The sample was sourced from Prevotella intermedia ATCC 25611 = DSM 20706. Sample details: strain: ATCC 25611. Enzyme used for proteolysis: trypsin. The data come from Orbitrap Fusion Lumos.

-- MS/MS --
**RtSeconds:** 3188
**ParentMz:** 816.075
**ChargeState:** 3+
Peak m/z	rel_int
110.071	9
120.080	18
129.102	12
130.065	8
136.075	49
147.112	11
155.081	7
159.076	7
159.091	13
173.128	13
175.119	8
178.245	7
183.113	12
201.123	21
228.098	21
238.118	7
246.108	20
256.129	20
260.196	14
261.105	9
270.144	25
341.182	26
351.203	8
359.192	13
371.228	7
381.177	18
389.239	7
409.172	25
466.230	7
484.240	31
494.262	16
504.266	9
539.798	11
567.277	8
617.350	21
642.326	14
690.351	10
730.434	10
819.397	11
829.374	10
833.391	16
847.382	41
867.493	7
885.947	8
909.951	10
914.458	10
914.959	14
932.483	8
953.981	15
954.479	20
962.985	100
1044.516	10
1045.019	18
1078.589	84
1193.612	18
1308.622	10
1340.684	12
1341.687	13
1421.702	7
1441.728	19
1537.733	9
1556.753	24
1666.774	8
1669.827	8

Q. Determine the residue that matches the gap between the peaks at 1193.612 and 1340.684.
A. Here the gap is 147.072, a match for phenylalanine (F) with its residue mass of 147.068.

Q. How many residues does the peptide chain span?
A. It contains 22 residues.

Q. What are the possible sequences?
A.
  ISSAYPGTLDTFDPNHILDEIK | almost certain

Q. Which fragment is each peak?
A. 110.071 H immonium; 120.080 F immonium; 129.102 y(1)-H2O; 136.075 Y immonium; 147.112 y(1); 155.081 PG internal; 159.076 SA internal; 173.128 a(2); 183.113 b(2)-H2O; 201.123 b(2); 228.098 SSA-H2O internal; 238.118 PGT-H2O internal; 246.108 SSA internal; 256.129 PGT internal; 260.196 y(2); 270.144 b(3)-H2O; 341.182 b(4)-H2O; 359.192 b(4); 371.228 y(3)-H2O; 389.239 y(3); 409.172 SSAY internal; 484.240 PGTLD internal; 504.266 y(4); 539.798 y(9) 2+; 617.350 y(5); 690.351 PNHILD internal; 730.434 y(6); 867.493 y(7); 885.947 y(15) 2+; 914.458 y(16) 2+; 914.959 y(16) 2+ isotope; 953.981 y(17)-H2O 2+; 954.479 y(17)-NH3 2+; 962.985 y(17) 2+; 1044.516 y(18) 2+; 1045.019 y(18) 2+ isotope; 1078.589 y(9); 1193.612 y(10); 1340.684 y(11); 1341.687 y(11) isotope; 1441.728 y(12); 1556.753 y(13); 1669.827 y(14)

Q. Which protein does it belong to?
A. Uncharacterized protein (CUB97_11715, A0A2M8M462), residues 102 to 123 (other genes whose proteins hold it: 1).

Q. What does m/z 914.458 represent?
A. m/z 914.458 is identified as y(16) 2+, representing the last 16 residues (GTLDTFDPNHILDEIK), charge 2+.

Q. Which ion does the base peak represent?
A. The annotation at m/z 962.985 is y(17) 2+, which stands for the last 17 residues (PGTLDTFDPNHILDEIK), charge 2+.

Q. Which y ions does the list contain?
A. y1, y2, y3, y4, y5, y6, y7, y9, y10, y11, y12, y13, y14, y15, y16, y17 and y18.